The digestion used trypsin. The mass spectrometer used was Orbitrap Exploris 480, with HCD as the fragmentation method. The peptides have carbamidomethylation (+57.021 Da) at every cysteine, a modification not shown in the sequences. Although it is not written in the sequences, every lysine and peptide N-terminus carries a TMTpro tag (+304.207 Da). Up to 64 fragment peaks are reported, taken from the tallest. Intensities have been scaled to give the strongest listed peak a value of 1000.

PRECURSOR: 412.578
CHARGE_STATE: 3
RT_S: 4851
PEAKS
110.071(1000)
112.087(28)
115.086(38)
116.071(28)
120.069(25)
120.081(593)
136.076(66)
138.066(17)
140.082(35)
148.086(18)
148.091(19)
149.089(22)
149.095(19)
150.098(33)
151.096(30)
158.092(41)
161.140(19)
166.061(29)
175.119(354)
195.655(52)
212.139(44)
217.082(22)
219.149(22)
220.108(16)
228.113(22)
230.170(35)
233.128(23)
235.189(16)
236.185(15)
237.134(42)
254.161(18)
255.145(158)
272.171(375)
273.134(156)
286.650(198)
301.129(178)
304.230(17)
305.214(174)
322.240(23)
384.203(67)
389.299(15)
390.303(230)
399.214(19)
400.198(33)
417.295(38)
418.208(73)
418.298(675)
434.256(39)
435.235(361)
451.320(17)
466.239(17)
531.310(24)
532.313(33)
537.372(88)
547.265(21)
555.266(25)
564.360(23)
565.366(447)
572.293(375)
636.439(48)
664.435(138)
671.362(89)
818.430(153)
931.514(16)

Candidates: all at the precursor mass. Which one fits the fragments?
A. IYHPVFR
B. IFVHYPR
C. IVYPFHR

B.

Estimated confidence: 0.99
Fragment annotation:
110.071,imm H
112.087,imm R-NH3
120.081,imm F
136.076,imm Y
158.092,y1-NH3
175.119,y1
237.134,internal VH
254.161,y2-H2O
255.145,y2-NH3
272.171,y2
273.134,internal HY-CO
286.650,y4^2
301.129,internal HY
305.214,cleaved tag
384.203,internal FVH
390.303,a1
400.198,internal VHY
418.208,y3-NH3
418.298,b1
435.235,y3
531.310,b6^2
537.372,a2
547.265,internal FVHY
555.266,y4-NH3
565.366,b2
572.293,y4
636.439,a3
664.435,b3
671.362,y5
818.430,y6